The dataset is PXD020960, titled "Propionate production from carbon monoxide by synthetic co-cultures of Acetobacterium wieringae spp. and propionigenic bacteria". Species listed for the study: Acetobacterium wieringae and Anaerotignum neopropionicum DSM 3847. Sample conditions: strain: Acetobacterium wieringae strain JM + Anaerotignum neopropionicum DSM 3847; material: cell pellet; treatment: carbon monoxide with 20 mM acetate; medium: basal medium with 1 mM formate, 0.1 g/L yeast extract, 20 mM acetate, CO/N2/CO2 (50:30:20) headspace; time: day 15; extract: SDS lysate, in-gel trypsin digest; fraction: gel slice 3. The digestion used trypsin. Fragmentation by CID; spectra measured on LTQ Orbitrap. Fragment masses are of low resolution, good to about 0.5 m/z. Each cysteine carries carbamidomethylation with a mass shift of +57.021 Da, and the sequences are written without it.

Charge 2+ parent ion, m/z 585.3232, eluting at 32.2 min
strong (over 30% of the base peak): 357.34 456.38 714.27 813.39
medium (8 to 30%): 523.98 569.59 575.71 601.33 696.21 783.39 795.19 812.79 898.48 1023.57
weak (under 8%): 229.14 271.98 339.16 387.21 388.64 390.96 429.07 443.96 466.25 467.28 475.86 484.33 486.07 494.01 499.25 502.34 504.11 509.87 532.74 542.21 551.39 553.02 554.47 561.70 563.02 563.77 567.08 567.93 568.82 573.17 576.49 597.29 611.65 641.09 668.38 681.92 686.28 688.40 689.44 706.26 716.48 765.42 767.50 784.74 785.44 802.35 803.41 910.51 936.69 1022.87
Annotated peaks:
m/z 357.34: y3
m/z 456.38: y4
m/z 569.59: y5
m/z 668.38: y6
m/z 783.39: y7
m/z 898.48: y8
m/z 387.21: b4
m/z 502.34: b5
m/z 601.33: b6
m/z 714.27: b7
m/z 813.39: b8
m/z 1023.57: b10
m/z 551.39: y5-H2O
m/z 484.33: b5-H2O
m/z 696.21: b7-H2O
m/z 785.44: a8
Proposed peptides:
1. GDVDDVIVPIK, 0.99
Mods: none | Molecular formula: C52H88N12O18 | Monoisotopic mass: 1168.6340 Da | Share of listed intensity explained: 74% | Bonds covered: 7 of 10 | Neutral mass: 1168.632 Da | Order not fixed by the main ion series: G1-V3, P9-I10